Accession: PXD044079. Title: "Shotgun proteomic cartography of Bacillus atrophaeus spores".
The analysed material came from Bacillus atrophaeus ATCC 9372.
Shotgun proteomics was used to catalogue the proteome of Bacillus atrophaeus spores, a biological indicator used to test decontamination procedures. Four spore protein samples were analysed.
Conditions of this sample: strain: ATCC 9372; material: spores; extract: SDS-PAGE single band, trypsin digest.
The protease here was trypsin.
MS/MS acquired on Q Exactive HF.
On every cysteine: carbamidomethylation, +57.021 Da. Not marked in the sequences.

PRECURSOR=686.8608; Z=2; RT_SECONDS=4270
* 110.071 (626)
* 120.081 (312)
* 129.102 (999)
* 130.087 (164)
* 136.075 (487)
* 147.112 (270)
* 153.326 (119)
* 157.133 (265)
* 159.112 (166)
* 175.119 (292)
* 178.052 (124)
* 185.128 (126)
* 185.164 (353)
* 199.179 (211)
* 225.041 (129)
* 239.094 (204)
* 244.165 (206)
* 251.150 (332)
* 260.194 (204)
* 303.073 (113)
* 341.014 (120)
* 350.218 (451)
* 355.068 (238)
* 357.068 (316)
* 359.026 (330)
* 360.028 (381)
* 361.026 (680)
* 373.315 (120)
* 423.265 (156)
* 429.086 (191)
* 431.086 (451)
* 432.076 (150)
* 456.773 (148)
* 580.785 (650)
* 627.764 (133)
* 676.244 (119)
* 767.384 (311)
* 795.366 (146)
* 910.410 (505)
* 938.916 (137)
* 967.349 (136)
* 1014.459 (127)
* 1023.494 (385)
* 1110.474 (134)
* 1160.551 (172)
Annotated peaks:
y_1 +K	147.11
y_2 +L	260.19
y_8	910.41
y_9 +L	1023.49
y_10 +H	1160.55
y_10^2	580.79
b_3 +VLH	350.22
y_1-H2O	129.10
y_1-NH3	130.09
a_2	185.16
imm(H)	110.07
imm(Y)	136.08
Peptide matches:
1. VLHLDGDEAYLK, 99%
PTMs: none
Chemical formula: C62H97N15O20
Precursor error: +2.6 ppm
Matched intensity: 43%
Bond coverage: 5 of 11
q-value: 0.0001
Source protein: Sporulation-specific protease (BATR1942_18825, A0ABM5M3F6)
Location: 111-122
Species: Bacillus atrophaeus